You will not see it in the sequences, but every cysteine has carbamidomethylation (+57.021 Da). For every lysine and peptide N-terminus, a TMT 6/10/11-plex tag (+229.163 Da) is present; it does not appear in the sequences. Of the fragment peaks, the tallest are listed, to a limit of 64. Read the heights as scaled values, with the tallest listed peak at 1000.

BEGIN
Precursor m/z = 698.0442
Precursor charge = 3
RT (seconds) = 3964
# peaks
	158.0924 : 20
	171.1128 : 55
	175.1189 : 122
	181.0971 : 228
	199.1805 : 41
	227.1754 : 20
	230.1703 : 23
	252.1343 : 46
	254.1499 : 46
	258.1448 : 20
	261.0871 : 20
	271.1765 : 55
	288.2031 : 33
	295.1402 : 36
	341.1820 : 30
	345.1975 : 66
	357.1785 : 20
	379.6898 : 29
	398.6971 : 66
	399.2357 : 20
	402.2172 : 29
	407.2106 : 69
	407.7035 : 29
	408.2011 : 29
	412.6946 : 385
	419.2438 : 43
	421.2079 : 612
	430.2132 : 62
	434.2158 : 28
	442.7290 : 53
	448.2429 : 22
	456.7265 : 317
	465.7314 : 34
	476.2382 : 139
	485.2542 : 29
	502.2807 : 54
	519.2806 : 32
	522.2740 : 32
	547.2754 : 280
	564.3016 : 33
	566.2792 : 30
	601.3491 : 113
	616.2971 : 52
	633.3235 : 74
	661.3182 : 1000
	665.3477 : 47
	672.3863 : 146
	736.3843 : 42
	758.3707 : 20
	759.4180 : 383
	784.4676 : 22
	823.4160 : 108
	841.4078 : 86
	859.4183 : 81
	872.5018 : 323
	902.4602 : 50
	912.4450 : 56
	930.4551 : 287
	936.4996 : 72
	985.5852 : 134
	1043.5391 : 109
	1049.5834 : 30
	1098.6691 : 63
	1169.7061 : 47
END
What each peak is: 175.1189 (y1) | 288.2031 (y2) | 419.2438 (y3) | 566.2792 (y4) | 665.3477 (y5) | 736.3843 (y6) | 823.4160 (y7) | 936.4996 (y8) | 1049.5834 (y9) | 345.1975 (b1) | 476.2382 (b2) | 547.2754 (b3) | 661.3182 (b4) | 758.3707 (b5) | 859.4183 (b6) | 930.4551 (b7) | 1043.5391 (b8) | 158.0924 (y1-NH3) | 271.1765 (y2-NH3) | 402.2172 (y3-NH3) | 502.2807 (y4-CH4SO) | 601.3491 (y5-CH4SO) | 672.3863 (y6-CH4SO) | 759.4180 (y7-CH4SO) | 872.5018 (y8-CH4SO) | 985.5852 (y9-CH4SO) | 1098.6691 (y10-CH4SO) | 1169.7061 (y11-CH4SO) | 841.4078 (b6-H2O) | 912.4450 (b7-H2O) | 448.2429 (a2) | 519.2806 (a3) | 633.3235 (a4) | 902.4602 (a7) | 171.1128 (AV internal) | 199.1805 (LL-CO internal) | 227.1754 (LL internal) | 258.1448 (SAV internal) | 230.1703 (cleaved tag)
Top hit: DMANPTALLLSAVM[Oxidation]MLR
Probability correct: 99%
Alternatives: none
PTMs: oxidation on M14; Elemental formula: C87[13C]4H159N22[15N]O26S3; Error: +0.7 ppm; Share of listed intensity explained: 65%; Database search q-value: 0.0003; Protein's organism: Rattus norvegicus; Residues the ladder does not order: none

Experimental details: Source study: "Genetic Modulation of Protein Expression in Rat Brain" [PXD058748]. The sample was prepared from Rattus norvegicus. Experimental condition: material: whole brain. Proteolytic enzyme: trypsin. Which instrument and fragmentation? Orbitrap Fusion and HCD.